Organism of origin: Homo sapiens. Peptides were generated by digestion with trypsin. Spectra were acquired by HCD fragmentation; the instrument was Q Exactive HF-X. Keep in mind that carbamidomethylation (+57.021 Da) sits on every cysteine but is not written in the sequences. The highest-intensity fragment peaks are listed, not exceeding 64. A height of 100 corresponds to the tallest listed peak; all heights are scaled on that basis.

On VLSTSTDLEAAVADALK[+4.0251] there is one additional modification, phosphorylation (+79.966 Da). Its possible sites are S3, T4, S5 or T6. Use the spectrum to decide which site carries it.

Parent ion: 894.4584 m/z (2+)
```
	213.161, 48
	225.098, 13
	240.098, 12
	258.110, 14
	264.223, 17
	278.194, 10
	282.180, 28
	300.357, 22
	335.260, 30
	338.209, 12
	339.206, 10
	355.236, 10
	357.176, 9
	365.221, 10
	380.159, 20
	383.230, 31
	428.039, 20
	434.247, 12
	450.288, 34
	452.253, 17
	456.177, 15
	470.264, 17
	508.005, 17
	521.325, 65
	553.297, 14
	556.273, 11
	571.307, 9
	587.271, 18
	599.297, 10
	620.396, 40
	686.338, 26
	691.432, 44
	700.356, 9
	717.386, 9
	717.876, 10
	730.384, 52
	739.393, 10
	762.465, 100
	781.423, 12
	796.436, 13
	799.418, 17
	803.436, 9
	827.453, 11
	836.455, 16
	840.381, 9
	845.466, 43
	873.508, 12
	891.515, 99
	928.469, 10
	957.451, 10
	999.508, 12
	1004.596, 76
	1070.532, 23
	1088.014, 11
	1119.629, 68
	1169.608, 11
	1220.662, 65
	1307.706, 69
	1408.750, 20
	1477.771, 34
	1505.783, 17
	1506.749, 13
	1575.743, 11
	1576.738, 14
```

It is on S3, making the peptide VLS[+79.9663]TSTDLEAAVADALK[+4.0251]. On the basis of b3 at 380.159 and y14 at 1408.750, the site that fits is S3, not T4. b3 at 380.159, y13 at 1307.706 and y14 at 1408.750 can be matched with the modification on S3, but not with it on S5. Putting the modification on S3 matches y12 at 1220.662, y13 at 1307.706 and y14 at 1408.750; putting it on T6 does not.

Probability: 0.99
Labelled peaks: 213.161: b2, 258.110: int ADA, 264.223: y2, 282.180: b3-H3PO4, 335.260: y3, 357.176: int AVAD, 380.159: b3, 383.230: b4-H3PO4, 450.288: y4, 470.264: b5-H3PO4, 521.325: y5, 571.307: b6-H3PO4, 620.396: y6, 686.338: b7-H3PO4, 691.432: y7, 739.393: y15-H3PO4++, 762.465: y8, 799.418: b8-H3PO4, 845.466: p-H3PO4++, 873.508: y9-H2O, 891.515: y9, 928.469: b9-H3PO4, 999.508: b10-H3PO4, 1004.596: y10, 1070.532: b11-H3PO4, 1119.629: y11, 1169.608: b12-H3PO4, 1220.662: y12, 1307.706: y13, 1408.750: y14, 1477.771: y15-H3PO4, 1575.743: y15, 1576.738: y15 M+1